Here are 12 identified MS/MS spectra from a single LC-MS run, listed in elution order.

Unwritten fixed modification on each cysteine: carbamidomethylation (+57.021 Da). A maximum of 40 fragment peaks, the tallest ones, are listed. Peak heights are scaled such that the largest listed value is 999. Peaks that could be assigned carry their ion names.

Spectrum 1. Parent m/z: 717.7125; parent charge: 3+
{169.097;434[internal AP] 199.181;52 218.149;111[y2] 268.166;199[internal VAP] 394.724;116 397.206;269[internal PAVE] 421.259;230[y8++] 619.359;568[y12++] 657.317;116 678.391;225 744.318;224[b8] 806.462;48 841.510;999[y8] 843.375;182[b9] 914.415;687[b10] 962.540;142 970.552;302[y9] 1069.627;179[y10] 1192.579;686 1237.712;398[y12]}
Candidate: DAAKAGDDVAPAVEPAVKVEAK [0.90]
Residues the ladder does not order: D1-D8, P11-A12, P15-E20, A21-K22

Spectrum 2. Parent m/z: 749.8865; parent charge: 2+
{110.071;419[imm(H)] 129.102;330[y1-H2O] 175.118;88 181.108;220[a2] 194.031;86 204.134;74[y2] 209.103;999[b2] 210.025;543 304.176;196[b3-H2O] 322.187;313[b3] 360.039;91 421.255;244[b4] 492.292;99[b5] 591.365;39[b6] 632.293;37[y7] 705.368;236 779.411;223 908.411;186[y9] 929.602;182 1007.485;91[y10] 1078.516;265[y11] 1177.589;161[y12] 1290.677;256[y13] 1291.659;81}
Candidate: HALVAVFEGNDAAGK [0.99]
Residues the ladder does not order: H1-A2, F7-E8, G9-A13, G14-K15

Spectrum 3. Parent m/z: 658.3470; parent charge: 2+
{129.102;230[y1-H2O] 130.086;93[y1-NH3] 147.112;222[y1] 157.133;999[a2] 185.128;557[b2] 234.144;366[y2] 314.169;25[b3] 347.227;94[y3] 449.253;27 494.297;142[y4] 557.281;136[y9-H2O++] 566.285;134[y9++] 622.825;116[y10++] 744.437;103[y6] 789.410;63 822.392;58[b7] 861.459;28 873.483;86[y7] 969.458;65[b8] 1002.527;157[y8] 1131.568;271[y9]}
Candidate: ALEEEHLFLSK [0.99]
Residues the ladder does not order: H6-L7

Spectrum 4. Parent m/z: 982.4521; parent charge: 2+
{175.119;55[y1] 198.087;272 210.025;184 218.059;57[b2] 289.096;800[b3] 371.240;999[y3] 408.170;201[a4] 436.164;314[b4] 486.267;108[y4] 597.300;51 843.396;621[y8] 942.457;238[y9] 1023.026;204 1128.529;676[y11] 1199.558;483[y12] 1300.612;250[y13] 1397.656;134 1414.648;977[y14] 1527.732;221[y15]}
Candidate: GCAFINTAGEVGNADDPVR isolated at M+1 [0.90]
Residues the ladder does not order: G1-C2, G9-E10, G12-D15, P17-V18

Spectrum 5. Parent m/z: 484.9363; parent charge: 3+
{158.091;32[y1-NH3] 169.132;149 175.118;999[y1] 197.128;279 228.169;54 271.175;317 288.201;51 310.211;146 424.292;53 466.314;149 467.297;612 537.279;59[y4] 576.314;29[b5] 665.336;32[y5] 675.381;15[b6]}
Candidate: HPLEVVLQYAQR [0.90]
Residues the ladder does not order: H1-V5, Y9-Q11

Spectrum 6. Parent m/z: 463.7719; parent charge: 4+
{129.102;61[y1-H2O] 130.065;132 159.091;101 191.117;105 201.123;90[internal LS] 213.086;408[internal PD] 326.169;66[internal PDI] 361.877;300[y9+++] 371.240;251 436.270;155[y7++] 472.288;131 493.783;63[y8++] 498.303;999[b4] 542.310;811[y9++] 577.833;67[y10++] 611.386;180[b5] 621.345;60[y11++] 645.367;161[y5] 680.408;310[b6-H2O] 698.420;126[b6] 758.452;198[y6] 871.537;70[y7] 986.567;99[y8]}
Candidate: RLLDLSAPDIIVRNEK [0.99]
Residues the ladder does not order: R1-D4, V12-K16

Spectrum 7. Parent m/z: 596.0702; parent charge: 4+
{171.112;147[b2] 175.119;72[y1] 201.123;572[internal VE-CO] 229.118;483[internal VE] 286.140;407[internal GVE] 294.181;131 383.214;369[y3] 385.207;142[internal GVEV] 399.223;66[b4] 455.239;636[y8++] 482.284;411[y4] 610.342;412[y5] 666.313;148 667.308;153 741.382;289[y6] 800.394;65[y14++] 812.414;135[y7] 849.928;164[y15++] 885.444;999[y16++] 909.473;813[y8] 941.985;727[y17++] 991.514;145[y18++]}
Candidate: LGVEVIAVDRYANAPAMQVAHR isolated at M+1 [0.90]
Residues the ladder does not order: L1-G2, V3-E4, D9-A14, A20-H21

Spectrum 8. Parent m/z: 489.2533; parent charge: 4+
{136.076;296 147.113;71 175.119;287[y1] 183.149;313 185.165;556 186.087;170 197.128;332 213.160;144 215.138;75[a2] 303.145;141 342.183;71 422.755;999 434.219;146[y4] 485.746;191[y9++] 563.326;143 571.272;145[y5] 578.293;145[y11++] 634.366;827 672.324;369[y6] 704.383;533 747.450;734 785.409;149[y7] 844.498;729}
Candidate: EIDNLTINAGQLTHAMGR [0.85]
Residues the ladder does not order: E1-I7, N8-A9, G10-Q11, A15-G17

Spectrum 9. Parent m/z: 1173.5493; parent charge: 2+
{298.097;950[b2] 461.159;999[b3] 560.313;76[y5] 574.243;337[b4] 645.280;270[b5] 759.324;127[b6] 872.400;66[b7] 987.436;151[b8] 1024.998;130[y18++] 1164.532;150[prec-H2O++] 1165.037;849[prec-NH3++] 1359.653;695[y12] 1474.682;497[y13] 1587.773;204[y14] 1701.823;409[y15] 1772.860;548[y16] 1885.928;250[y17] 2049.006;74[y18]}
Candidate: CHYLANIDGSEFHELSANLR [0.90]
Residues the ladder does not order: C1-H2, G9-L15, S16-R20

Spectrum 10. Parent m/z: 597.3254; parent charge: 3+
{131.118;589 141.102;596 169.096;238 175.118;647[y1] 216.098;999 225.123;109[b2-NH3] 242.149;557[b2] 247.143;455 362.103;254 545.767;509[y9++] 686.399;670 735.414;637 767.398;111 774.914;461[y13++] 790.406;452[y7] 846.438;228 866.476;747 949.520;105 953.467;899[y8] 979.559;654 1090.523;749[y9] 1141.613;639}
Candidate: IQFVVLHYTNASLER [0.90]
Residues the ladder does not order: I1-Q2, F3-L6, T9-E14

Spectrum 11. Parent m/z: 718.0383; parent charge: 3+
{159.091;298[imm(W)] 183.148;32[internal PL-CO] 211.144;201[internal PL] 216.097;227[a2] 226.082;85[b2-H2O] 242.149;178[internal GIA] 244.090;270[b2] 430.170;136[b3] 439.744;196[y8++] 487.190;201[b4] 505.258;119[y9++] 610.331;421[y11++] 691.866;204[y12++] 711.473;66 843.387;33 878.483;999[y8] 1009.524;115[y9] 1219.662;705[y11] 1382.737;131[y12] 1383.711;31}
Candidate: NEWGIAVYPLMPGHEIIGR [0.90]
Residues the ladder does not order: N1-E2, I5-V7, P9-L10, P12-R19

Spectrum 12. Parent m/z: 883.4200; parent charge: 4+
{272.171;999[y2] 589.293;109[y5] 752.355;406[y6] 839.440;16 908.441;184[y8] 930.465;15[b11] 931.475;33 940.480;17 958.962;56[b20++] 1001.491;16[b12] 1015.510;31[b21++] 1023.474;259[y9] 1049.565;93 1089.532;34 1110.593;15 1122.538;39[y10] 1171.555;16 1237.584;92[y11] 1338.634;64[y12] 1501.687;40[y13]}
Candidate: GGSDTTGVALAAALKADECQIYTDVDGVYTTDPR [0.90]
Residues the ladder does not order: G1-A11, A13-Q20, G27-V28, T30-D32, P33-R34

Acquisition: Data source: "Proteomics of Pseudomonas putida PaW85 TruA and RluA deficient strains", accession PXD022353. The analysed material came from Pseudomonas putida KT2440. The sample: strain: PaW85 (KT2440 isogenic); material: whole cells; genotype: wild type; medium: M9 glucose + casamino acids; time: mid-log phase. The sample was digested using trypsin. Measurements were performed with LTQ Orbitrap XL as the instrument.